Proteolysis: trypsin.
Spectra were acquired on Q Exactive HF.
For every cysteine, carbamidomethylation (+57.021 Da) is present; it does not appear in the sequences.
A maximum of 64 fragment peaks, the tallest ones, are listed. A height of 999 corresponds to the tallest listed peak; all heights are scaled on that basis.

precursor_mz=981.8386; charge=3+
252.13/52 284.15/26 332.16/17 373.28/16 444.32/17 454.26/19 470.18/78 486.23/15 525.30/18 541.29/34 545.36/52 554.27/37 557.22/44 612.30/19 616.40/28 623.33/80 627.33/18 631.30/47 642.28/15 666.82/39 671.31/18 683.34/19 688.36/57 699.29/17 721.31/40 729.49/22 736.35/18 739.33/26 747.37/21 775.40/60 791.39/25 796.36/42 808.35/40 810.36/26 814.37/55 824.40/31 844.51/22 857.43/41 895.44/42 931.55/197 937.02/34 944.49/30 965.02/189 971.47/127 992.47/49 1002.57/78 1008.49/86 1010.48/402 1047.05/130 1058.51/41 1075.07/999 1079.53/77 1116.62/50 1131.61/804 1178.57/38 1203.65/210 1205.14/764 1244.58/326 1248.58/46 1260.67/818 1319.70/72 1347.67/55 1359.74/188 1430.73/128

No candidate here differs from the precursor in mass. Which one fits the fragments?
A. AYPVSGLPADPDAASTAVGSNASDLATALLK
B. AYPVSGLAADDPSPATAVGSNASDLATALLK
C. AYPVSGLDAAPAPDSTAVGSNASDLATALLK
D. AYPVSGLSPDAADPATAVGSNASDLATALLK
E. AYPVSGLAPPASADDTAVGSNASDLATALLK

Which one? D, AYPVSGLSPDAADPATAVGSNASDLATALLK. In terms of matched b and y ions, the counts are 15 for A, 15 for B, 14 for C, 17 for D and 14 for E.

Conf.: confident
Fragment matches: {"332.16": "b3", "373.28": "y3", "444.32": "y4", "454.26": "int(PVSGL)", "470.18": "int(PDAAD)", "541.29": "int(PVSGLS)", "545.36": "y5", "616.40": "y6", "688.36": "b7", "729.49": "y7", "775.40": "b8", "844.51": "y8", "931.55": "y9", "1002.57": "y10", "1058.51": "b11", "1116.62": "y11", "1203.65": "y12", "1244.58": "b13", "1260.67": "y13", "1359.74": "y14"}